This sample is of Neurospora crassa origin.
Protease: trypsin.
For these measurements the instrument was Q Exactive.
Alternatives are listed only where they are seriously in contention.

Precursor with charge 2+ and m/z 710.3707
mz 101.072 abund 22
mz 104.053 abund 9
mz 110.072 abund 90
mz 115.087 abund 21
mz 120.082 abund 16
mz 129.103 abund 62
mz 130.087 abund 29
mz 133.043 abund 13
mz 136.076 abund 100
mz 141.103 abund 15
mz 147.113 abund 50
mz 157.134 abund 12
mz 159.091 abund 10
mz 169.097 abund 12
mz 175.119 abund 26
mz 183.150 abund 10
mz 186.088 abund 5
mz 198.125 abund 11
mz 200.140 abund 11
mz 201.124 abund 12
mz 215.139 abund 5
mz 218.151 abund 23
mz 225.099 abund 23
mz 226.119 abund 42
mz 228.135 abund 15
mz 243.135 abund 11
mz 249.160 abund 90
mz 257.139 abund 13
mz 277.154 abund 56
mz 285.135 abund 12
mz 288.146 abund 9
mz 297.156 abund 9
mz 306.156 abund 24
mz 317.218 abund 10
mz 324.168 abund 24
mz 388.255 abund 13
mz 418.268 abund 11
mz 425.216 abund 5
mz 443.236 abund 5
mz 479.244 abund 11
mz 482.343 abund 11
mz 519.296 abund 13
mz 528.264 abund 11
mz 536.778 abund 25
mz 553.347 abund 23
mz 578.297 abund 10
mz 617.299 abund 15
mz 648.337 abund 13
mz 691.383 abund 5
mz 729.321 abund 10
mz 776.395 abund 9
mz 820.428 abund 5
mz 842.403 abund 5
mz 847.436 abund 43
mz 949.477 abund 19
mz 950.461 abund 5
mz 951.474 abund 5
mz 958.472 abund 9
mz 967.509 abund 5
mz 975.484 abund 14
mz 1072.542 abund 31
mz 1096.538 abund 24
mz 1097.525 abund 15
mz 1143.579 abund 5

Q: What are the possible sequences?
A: YLAPQAQEMAGLK
Estimated probability: 99%
Other candidates: none close

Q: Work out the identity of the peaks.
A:
- y1, 147.113
- y3, 317.218
- y4, 388.255
- y5, 519.296
- y6, 648.337
- y7, 776.395
- y8, 847.436
- y9, 975.484
- y10, 1072.542
- y10^2, 536.778
- y11, 1143.579
- b2, 277.154
- y1-H2O, 129.103
- y1-NH3, 130.087
- y9-NH3, 958.472
- y9-H2O^2, 479.244
- y10-NH3^2, 528.264
- a2, 249.160
- int. AP-CO, 141.103
- int. AP, 169.097
- int. PQ-CO, 198.125
- int. PQ, 226.119
- int. APQ, 297.156
- int. PQAQ, 425.216
- imm. Q, 101.072
- imm. M, 104.053
- imm. Y, 136.076